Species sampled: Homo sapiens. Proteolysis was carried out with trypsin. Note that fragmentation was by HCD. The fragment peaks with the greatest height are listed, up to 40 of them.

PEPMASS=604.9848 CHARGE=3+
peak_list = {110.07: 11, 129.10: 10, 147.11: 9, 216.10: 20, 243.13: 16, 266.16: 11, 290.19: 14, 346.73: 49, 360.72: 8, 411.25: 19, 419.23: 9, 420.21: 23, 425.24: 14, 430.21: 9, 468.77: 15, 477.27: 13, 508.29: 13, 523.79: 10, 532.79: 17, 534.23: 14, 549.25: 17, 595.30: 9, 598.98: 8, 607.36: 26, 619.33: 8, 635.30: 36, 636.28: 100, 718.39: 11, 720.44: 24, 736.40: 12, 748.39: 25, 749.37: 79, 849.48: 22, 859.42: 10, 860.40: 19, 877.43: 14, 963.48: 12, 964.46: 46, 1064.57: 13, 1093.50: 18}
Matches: {"HKLEVLESQLSEGSQ[Deamidated]K": 0.99}
Molecular formula: C77H129N21O29 | Calculated mass: 1811.9265 Da | Explained intensity: 71% | Organism: Homo sapiens
Interpreted peaks: {"147.11": "y(1)", "420.21": "y(4)", "549.25": "y(5)", "636.28": "y(6)", "749.37": "y(7)", "877.43": "y(8)", "964.46": "y(9)", "1093.50": "y(10)", "266.16": "b(2)", "508.29": "b(4)", "607.36": "b(5)", "720.44": "b(6)", "360.72": "b(6)++", "849.48": "b(7)", "425.24": "b(7)++", "468.77": "b(8)++", "1064.57": "b(9)", "532.79": "b(9)++", "129.10": "y(1)-H2O", "859.42": "y(8)-H2O", "860.40": "y(8)-NH3", "430.21": "y(8)-H2O++", "523.79": "b(9)-H2O++", "598.98": "precursor-H2O+++", "216.10": "SQ internal", "243.13": "LE internal", "110.07": "H immonium"}